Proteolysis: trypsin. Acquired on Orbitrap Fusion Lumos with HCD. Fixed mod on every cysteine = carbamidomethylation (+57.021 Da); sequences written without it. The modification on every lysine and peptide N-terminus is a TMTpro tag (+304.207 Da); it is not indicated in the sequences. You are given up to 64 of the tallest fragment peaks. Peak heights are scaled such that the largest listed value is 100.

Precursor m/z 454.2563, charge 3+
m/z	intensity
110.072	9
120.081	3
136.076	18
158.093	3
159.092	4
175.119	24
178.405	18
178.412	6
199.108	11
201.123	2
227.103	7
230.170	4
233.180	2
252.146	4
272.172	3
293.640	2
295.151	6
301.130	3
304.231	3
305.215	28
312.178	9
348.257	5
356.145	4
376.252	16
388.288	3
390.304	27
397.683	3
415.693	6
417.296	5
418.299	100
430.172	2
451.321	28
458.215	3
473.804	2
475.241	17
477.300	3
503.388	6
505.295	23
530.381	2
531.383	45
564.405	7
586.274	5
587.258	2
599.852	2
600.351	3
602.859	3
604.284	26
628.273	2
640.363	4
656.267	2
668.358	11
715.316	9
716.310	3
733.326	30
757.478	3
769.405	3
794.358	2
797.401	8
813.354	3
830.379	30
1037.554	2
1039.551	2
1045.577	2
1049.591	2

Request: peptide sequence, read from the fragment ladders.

The precursor's neutral mass is 1359.747 Da, given m/z 454.2563 and charge 3+.

In the y series, reading runs from the C-terminus and begins at water plus a proton (19.018):
y1 175.119: +156.101 = R
y2 312.178: +137.059 = H
y3 475.241: +163.063 = Y
y4 604.284: +129.043 = E
y5 733.326: +129.042 = E
y6 830.379: +97.053 = P
Gap from the last y ion to MH+: 530.38 = tentatively L/I + L/I, after taking off the terminal +304.21

b ladder as read from the N-terminus, with a proton (1.007) as the base:
b1 418.299: +417.292 = L/I with the terminal +304.21
b2 531.383: +113.084 = L/I
b4 757.478: +226.095 = a gap consistent with E + P
b6 1049.591: +292.113 = a gap consistent with E + Y
Step from the final b ion to the whole peptide (MH+ - H2O): 293.15 = a gap consistent with H + R

The spectrum is assigned to LLPEEYHR, calculated mass 1359.747 Da. The steps do not tell L from I, so the letters chosen there are not shown by the ladders.

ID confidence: secure, 99%
Peak assignments:
* 175.119 = y1 +R
* 312.178 = y2 +H
* 475.241 = y3 +Y
* 604.284 = y4 +E
* 733.326 = y5 +E
* 830.379 = y6 +P
* 415.693 = y6++
* 418.299 = b1 +L
* 531.383 = b2 +L
* 757.478 = b4 +PE
* 1049.591 = b6 +EY
* 158.093 = y1-NH3
* 295.151 = y2-NH3
* 458.215 = y3-NH3
* 586.274 = y4-H2O
* 587.258 = y4-NH3
* 293.640 = y4-H2O++
* 715.316 = y5-H2O
* 813.354 = y6-NH3
* 390.304 = a1
* 503.388 = a2
* 199.108 = internal-PE-CO
* 227.103 = internal-PE
* 301.130 = internal-YH
* 356.145 = internal-PEE
* 430.172 = internal-EYH
* 656.267 = internal-PEEYH
* 110.072 = immonium H
* 136.076 = immonium Y
* 305.215 = intact tag